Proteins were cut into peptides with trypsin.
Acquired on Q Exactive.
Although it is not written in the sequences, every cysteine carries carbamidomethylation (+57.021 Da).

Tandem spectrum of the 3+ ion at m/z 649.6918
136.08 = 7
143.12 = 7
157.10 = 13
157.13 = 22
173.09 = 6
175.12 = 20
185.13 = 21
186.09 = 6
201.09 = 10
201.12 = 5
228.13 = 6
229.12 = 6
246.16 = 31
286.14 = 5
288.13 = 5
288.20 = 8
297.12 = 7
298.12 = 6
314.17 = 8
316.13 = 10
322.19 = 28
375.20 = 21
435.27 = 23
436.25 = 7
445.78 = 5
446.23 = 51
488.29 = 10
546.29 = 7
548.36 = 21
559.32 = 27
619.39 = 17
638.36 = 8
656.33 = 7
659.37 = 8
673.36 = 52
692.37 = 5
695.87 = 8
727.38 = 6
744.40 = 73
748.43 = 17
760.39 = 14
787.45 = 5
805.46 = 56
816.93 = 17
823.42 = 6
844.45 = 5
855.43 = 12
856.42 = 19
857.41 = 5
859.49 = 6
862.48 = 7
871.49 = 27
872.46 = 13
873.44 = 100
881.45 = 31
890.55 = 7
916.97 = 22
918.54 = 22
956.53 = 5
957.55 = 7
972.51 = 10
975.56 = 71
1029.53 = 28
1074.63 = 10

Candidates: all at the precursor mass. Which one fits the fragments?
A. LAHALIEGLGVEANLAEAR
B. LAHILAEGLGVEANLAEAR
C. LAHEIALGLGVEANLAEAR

B
Series b and y, matched ions: 19 for A, 21 for B and 19 for C.

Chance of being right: 0.99
What each peak is:
  175.12 y1
  246.16 y2
  375.20 y3
  446.23 y4
  559.32 y5
  673.36 y6
  744.40 y7
  873.44 y8
  972.51 y9
  1029.53 y10
  185.13 b2
  322.19 b3
  435.27 b4
  548.36 b5
  619.39 b6
  748.43 b7
  805.46 b8
  918.54 b9
  975.56 b10
  488.29 b10++
  1074.63 b11
  656.33 y6-NH3
  727.38 y7-NH3
  855.43 y8-H2O
  856.42 y8-NH3
  957.55 b10-H2O
  157.13 a2
  890.55 a9
  157.10 internal GV
  173.09 internal AE-CO
  186.09 internal AN
  201.09 internal AE
  201.12 internal VE-CO
  228.13 internal NL
  229.12 internal VE
  286.14 internal GVE
  314.17 internal LAE